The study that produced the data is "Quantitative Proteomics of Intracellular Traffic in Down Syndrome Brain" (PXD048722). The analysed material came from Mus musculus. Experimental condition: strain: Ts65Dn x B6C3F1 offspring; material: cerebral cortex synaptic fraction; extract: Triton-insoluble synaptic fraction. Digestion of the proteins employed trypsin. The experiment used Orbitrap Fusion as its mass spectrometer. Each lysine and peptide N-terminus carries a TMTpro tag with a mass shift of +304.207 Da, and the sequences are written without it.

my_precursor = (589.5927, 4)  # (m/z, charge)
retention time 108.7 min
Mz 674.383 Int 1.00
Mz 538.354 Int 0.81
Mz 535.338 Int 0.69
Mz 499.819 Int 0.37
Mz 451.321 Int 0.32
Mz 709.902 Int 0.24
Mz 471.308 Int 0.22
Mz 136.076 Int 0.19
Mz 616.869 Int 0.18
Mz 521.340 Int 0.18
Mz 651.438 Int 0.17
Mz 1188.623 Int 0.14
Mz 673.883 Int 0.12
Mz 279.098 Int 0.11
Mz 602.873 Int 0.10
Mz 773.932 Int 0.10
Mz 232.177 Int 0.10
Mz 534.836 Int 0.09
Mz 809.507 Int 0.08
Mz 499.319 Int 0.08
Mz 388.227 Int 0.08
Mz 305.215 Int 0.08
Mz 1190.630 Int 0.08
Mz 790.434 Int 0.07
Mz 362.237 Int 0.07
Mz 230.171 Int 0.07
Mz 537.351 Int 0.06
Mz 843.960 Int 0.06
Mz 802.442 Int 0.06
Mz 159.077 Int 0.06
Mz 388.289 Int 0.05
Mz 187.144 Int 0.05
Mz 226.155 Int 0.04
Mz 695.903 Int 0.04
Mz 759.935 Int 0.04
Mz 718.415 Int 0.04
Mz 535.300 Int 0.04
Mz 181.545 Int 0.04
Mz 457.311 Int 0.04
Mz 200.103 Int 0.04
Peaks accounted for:
* 451.321 = y1 +K
* 538.354 = y2 +S
* 651.438 = y3 +L
* 809.507 = y5 +GT
* 362.237 = b1 +G
* 471.308 = b3(2+) +FK
* 499.819 = b4(2+) +G
* 535.338 = b5(2+) +A
* 616.869 = b6(2+) +Y
* 674.383 = b7(2+) +D
* 709.902 = b8(2+) +A
* 773.932 = b9(2+) +Q
* 802.442 = b10(2+) +G
* 843.960 = b11-H2O(2+)
* 159.077 = internal GT
* 200.103 = internal AQ
* 279.098 = internal YD
* 136.076 = imm. Y
* 305.215 = whole tag
Putative peptide: GFKGAYDAQGTLSK
Estimated confidence: firm, 99%
Modifications: only the fixed ones | Molecular formula: C88[13C]21H174N20[15N]6O30 | Calculated monoisotopic mass: 2354.3416 Da | Mass error: +0.0 ppm | Matched intensity: 76% | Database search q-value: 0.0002 | Stretches of unproven order: F2-K3